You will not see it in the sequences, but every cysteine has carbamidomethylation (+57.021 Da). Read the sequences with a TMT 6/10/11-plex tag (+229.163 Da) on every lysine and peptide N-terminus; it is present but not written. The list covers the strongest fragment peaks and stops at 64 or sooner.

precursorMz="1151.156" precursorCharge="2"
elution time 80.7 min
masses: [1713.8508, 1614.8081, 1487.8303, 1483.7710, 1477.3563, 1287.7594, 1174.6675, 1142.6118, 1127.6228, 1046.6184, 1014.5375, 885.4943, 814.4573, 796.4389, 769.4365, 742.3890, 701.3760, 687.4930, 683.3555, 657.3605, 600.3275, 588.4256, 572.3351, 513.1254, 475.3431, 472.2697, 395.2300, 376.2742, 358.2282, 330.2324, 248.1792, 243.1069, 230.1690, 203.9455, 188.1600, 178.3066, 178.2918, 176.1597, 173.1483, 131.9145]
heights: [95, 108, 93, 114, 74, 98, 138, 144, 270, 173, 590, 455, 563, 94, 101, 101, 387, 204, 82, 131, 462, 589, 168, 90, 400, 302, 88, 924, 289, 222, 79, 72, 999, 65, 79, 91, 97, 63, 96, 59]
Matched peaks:
y1+	376.2742
y2+	475.3431
y3+	588.4256
y4+	687.4930
y7+	1046.6184
y8+	1174.6675
y9+	1287.7594
y11+	1487.8303
b1+	358.2282
b2+	472.2697
b3+	600.3275
b4+	701.3760
b5+	814.4573
b6+	885.4943
b7+	1014.5375
b8+	1127.6228
b11+	1483.7710
b12+	1614.8081
a1+	330.2324
a3+	572.3351
internal NQ	243.1069
intact tag	230.1690
Candidate: QNQTLAELQNNMVLVK, confident, 99%
PTMs: only the fixed ones
Formula: C94[13C]8H175N25[15N]2O30S
Monoisotopic mass: 2300.2928 Da
Intensity explained: 82%
From protein: Kinesin-like protein KIF20A (Kif20a, P97329)
Residues: 783-798
Protein's organism: Mus musculus
Order not shown by the fragments: none

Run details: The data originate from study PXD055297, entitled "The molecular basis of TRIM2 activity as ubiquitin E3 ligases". Organisms in this study: Homo sapiens and Mus musculus. The sample: method: TMT isobaric labelling, high pH reversed-phase fractionation, nanoLC-MS/MS DDA; fraction: fraction 3. Proteolysis: trypsin. MS/MS fragmentation: HCD.